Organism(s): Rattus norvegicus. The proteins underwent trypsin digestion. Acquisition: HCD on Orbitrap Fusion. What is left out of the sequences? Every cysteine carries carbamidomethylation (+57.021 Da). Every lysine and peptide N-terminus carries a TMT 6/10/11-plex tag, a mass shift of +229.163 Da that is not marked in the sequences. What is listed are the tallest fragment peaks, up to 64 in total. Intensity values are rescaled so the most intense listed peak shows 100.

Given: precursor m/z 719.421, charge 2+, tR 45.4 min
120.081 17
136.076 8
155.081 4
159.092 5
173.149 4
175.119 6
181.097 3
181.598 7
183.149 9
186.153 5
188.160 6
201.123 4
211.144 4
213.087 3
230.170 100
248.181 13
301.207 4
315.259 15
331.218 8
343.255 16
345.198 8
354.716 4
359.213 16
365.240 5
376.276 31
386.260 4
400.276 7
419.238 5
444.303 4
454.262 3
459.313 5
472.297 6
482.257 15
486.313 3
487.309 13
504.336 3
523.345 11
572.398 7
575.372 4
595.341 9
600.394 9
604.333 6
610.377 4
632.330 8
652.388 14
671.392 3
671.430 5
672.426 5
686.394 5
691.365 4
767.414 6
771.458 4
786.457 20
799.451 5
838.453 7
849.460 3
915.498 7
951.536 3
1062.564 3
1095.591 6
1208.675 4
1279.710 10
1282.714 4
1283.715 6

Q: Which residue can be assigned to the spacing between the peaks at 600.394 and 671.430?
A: The gap amounts to 71.036; the matching residue is alanine (A) at residue mass 71.037.

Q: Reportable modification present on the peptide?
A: No, none to report.

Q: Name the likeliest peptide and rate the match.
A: LGSLADEFK (confident)

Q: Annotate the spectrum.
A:
mz,ion
120.081,imm F
230.170,whole tag
315.259,a_1
343.255,b_1
376.276,y_1
400.276,b_2
459.313,a_3
487.309,b_3
523.345,y_2
572.398,a_4
600.394,b_4
652.388,y_3
671.430,b_5
767.414,y_4
786.457,b_6
838.453,y_5
915.498,b_7
951.536,y_6
1062.564,b_8
1095.591,y_8

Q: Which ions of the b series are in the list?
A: b1, b2, b3, b4, b5, b6, b7 and b8.

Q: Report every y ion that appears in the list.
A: y1, y2, y3, y4, y5, y6 and y8.

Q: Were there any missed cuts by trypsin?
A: There are none.